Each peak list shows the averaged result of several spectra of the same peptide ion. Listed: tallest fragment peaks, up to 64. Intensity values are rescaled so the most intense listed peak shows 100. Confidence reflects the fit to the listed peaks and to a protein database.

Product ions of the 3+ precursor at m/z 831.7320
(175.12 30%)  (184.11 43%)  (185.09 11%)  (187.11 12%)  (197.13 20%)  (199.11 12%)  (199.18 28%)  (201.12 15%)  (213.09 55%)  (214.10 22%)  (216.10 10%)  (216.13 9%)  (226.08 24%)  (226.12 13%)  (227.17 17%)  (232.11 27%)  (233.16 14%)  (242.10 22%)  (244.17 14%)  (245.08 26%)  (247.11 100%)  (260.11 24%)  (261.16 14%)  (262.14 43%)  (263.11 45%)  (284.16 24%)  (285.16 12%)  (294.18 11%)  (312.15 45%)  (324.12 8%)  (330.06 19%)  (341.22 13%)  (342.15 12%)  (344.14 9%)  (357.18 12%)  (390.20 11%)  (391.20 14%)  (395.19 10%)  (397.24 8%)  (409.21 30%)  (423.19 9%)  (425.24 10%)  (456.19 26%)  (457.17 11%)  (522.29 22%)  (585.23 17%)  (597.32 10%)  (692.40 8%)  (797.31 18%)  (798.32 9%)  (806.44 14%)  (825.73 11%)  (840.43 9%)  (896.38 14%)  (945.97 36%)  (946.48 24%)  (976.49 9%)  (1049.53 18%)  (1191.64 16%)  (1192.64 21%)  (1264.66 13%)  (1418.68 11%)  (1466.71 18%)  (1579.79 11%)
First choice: QMVDEPDVLSDSKNENGLLFDK
Reliability: 99%
Alternatives: none found
Modifications: none
Chemical formula: C106H169N27O40S
Monoisotopic mass: 2492.1741 Da
Matched intensity: 41%
Fragment assignments:
mz,ion
312.15,internal PDV
262.14,y2
945.97,y17^2
409.21,y3
232.11,a2
456.19,b4-18
946.48,y17^2 isotope
260.11,b2
242.10,b2-18
522.29,y4
1049.53,y9
797.31,b7-18
1466.71,y13
585.23,b5-18
391.20,y3-18
896.38,b8-18
806.44,y7
1264.66,y11
285.16,internal NGL
342.15,b3-17
825.73,parent-18^3
457.17,b4-17
1579.79,y14
425.24,internal PDVL
344.14,internal VDE
798.32,b7-18 isotope
692.40,y6

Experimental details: Origin (species): Escherichia coli. Method used for fragmentation: HCD.